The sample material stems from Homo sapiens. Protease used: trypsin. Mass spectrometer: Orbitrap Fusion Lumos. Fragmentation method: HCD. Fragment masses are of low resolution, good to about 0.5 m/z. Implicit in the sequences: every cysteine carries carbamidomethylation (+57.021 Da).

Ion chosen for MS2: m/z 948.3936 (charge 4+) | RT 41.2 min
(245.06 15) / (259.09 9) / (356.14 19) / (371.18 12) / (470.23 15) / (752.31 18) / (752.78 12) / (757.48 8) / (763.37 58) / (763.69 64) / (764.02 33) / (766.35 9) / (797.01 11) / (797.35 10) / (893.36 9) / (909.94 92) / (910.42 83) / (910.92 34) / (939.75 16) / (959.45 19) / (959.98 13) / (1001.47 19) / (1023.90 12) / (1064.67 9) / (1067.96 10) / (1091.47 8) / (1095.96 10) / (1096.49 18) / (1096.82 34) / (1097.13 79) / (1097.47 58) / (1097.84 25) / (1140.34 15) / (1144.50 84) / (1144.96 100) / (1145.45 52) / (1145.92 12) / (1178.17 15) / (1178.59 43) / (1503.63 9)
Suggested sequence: EEDEPEERSGDETPGSEVPGDKAAEEQGDDQDSEK - good, 90%
Theoretical neutral mass: 3789.5369 Da; Mass error: +2.2 ppm; Cleavages seen: 9 of 34; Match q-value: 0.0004; Protein: Heterogeneous nuclear ribonucleoprotein U-like protein 2 (HNRNPUL2, Q1KMD3); Residues: 153-187; Order not fixed by the main ion series: D3-E4, P5-E12, G15-S16, P19-Q27, G28-K35
Peak annotations:
259.09 b2
356.14 b3-H2O
752.31 b13^2
763.69 y22^3
797.01 y23^3
893.36 y8
909.94 y17^2
959.45 y18^2
1023.90 y19^2
1095.96 y21^2
1097.13 y31^3
1144.96 y22^2
1178.59 y33^3
1503.63 b13